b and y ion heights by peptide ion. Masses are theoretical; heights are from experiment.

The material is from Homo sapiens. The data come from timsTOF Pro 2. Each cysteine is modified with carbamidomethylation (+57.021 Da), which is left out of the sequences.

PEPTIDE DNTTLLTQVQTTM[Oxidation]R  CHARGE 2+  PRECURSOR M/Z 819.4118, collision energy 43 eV
331.1248;100 (b3+)
1206.6511;60 (y10+)
980.4830;59 (y8+)
524.2497;58 (y4+)
652.3083;54 (y5+)
879.4353;54 (y7+)
545.2566;50 (b5+)
230.0771;47 (b2+)
432.1725;47 (b4+)
658.3406;41 (b6+)
751.3767;36 (y6+)
759.3883;35 (b7+)
986.5153;35 (b9+)
1093.5670;33 (y9+)
887.4469;32 (b8+)
423.2020;27 (y3+)
1114.5739;23 (b10+)
1307.6987;15 (y11+)

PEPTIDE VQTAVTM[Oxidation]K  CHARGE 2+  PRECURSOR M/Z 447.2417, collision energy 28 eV
395.1959;100 (y3+)
228.1343;60 (b2+)
494.2643;43 (y4+)
794.4077;39 (y7+)
666.3491;37 (y6+)
565.3014;35 (y5+)

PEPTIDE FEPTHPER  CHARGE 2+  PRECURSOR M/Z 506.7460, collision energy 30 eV
736.3737;100 (y6+)
612.2776;65 (b5+)
538.2732;55 (y4+)
401.2143;45 (y3+)
639.3209;41 (y5+)
865.4163;35 (y7+)
277.1183;7 (b2+)

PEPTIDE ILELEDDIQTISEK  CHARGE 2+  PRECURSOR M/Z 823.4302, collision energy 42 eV
1048.5157;100 (y9+)
705.3777;92 (y6+)
1177.5583;91 (y10+)
356.2180;82 (b3+)
469.3021;82 (b4+)
577.3192;77 (y5+)
363.1874;74 (y3+)
1290.6423;71 (y11+)
818.4618;70 (y7+)
1170.5889;69 (b10+)
828.3986;64 (b7+)
1419.6849;38 (y12+)